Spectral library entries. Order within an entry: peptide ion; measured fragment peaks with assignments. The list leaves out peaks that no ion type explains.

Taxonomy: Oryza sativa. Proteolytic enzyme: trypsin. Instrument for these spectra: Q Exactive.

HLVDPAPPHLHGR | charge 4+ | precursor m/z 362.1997
110.072; 1.000 <imm(H)> / 112.087; 0.032 <imm(R-NH3)> / 175.119; 0.193 <y1> /
195.087; 0.031 <int. HG> / 195.112; 0.058 <int. PP> / 223.155; 0.312 <a2> /
232.140; 0.064 <y2> / 235.121; 0.288 <int. PH> / 251.150; 0.554 <b2> /
281.651; 0.128 <b5²⁺> / 310.174; 0.583 <y5²⁺> / 332.208; 0.063 <b3-H2O> /
350.218; 0.064 <b3> / 352.172; 0.038 <y3-NH3> / 358.701; 0.499 <y6²⁺> /
369.200; 0.321 <y3> / 407.226; 0.534 <y7²⁺> / 447.237; 0.037 <b4-H2O> /
465.246; 0.797 <b4> / 482.284; 0.426 <y4> / 562.299; 0.108 <b5> /
619.337; 0.211 <y5> / 716.391; 0.268 <y6>
Match probability: 99%

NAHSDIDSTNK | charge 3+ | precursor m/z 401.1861
110.072; 0.780 <imm(H)> / 129.103; 1.000 <y1-H2O> / 130.087; 0.243 <y1-NH3> /
147.113; 0.302 <y1> / 158.093; 0.063 <a2> / 203.066; 0.083 <int. SD> /
209.104; 0.095 <int. AH> / 225.120; 0.065 <y4²⁺> / 244.129; 0.249 <y2-NH3> /
254.593; 0.078 <b5-NH3²⁺> / 261.156; 0.573 <y2> / 305.138; 0.094 <b3-H2O> /
306.120; 0.086 <b3-NH3> / 322.114; 0.083 <int. HSD-H2O> / 323.146; 0.183 <b3> /
340.125; 0.467 <int. HSD> / 362.202; 0.316 <y3> / 410.178; 0.065 <b4> /
411.161; 0.068 <int. AHSD> / 449.236; 0.496 <y4> / 508.180; 0.321 <b5-NH3> /
525.205; 0.757 <b5> / 546.252; 0.238 <y5-H2O> / 564.265; 0.555 <y5>
Match probability: 99%

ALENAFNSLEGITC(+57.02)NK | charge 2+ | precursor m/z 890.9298
120.081; 0.397 <imm(F)> / 129.102; 0.169 <y1-H2O> / 147.113; 0.094 <y1> /
157.133; 0.785 <a2> / 185.129; 0.787 <b2> / 186.086; 0.108 <int. NA> /
226.082; 0.142 <int. EN-H2O> / 244.093; 0.149 <int. EN> / 261.155; 0.385 <y2> /
315.129; 0.137 <int. ENA> / 411.189; 0.096 <b4-NH3> / 421.185; 0.450 <y3> /
428.212; 0.112 <b4> / 499.251; 0.182 <b5> / 522.233; 1.000 <y4> /
692.341; 0.576 <y6> / 821.380; 0.362 <y7> / 934.470; 0.169 <y8> /
1021.487; 0.366 <y9> / 1118.505; 0.114 <y10-NH3> / 1135.538; 0.174 <y10> /
1282.593; 0.395 <y11> / 1467.695; 0.103 <y13>
Match probability: 99%

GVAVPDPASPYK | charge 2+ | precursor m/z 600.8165
129.102; 0.403 <a2> / 130.087; 0.051 <y1-NH3> / 131.081; 0.054 <int. AS-CO> /
136.076; 0.149 <imm(Y)> / 143.118; 0.225 <int. VA-CO> / 147.112; 0.055 <y1> /
157.097; 0.616 <b2> / 159.077; 0.034 <int. AS> / 169.097; 0.042 <int. PA> /
171.113; 0.029 <int. VA> / 185.092; 0.046 <int. SP> / 213.087; 0.125 <int. PD> /
228.134; 1.000 <b3> / 256.127; 0.042 <int. PAS> / 299.208; 0.150 <a4> /
310.176; 0.038 <y2> / 327.204; 0.037 <b4> / 331.676; 0.092 <y6²⁺> /
407.230; 0.188 <y3> / 437.718; 0.042 <y8²⁺> / 494.263; 0.126 <y4> /
662.349; 0.479 <y6> / 874.432; 0.412 <y8>
Match probability: 99%

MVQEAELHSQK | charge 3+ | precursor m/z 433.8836
101.071; 0.135 <imm(Q)> / 102.055; 0.298 <imm(E)> / 104.053; 0.519 <imm(M)> /
110.072; 0.404 <imm(H)> / 129.102; 0.694 <y1-H2O> / 130.086; 0.155 <y1-NH3> /
147.113; 0.323 <y1> / 203.121; 1.000 <a2> / 231.117; 0.095 <b2> /
306.674; 0.037 <y5²⁺> / 338.183; 0.572 <int. LHS> / 362.203; 0.141 <y3> /
462.233; 0.044 <y8-H2O²⁺> / 499.259; 0.068 <y4> / 526.260; 0.068 <y9-H2O²⁺> /
526.759; 0.274 <y9-NH3²⁺> / 741.392; 0.066 <y6> / 812.417; 0.116 <y7> /
941.462; 0.139 <y8>
Match probability: 99%